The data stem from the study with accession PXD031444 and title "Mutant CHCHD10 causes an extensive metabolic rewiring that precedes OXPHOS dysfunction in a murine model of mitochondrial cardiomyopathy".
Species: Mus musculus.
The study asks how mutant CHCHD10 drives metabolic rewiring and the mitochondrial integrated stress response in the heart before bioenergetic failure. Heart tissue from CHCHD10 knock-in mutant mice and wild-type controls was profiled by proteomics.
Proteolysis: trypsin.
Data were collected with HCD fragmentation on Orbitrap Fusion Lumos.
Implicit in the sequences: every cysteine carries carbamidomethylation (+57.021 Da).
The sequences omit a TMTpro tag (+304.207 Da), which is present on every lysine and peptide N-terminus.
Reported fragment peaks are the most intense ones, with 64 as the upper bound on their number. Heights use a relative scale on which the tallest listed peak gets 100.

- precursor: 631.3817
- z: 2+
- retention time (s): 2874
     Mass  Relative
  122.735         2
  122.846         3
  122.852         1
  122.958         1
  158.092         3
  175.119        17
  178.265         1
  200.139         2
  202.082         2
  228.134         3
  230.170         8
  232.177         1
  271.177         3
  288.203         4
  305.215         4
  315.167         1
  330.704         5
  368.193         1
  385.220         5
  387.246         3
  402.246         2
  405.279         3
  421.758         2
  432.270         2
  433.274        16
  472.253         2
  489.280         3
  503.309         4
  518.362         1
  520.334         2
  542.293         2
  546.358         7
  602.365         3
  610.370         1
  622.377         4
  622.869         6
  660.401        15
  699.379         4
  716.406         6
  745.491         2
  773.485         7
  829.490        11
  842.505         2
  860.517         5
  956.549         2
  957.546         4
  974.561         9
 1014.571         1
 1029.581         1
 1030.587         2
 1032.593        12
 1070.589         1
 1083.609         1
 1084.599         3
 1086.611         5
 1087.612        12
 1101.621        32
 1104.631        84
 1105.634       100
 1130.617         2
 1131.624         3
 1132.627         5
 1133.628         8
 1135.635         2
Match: QINLSNIR - very high, 99%
Molecular formula: C48[13C]7H97N15[15N]2O16 | Backbone bonds with an ion: 7 of 7 | Taxon: Mus musculus
Matched peaks: 158.092 = y1-NH3, 175.119 = y1, 271.177 = y2-NH3, 288.203 = y2, 305.215 = intact tag, 315.167 = int. NLS, 385.220 = y3-NH3, 402.246 = y3, 405.279 = a1, 433.274 = b1, 472.253 = y4-NH3, 489.280 = y4, 518.362 = a2, 546.358 = b2, 602.365 = y5, 622.377 = p-H2O++, 622.869 = p-NH3++, 660.401 = b3, 699.379 = y6-NH3, 716.406 = y6, 745.491 = a4, 773.485 = b4, 829.490 = y7, 842.505 = b5-H2O, 860.517 = b5, 956.549 = b6-H2O, 974.561 = b6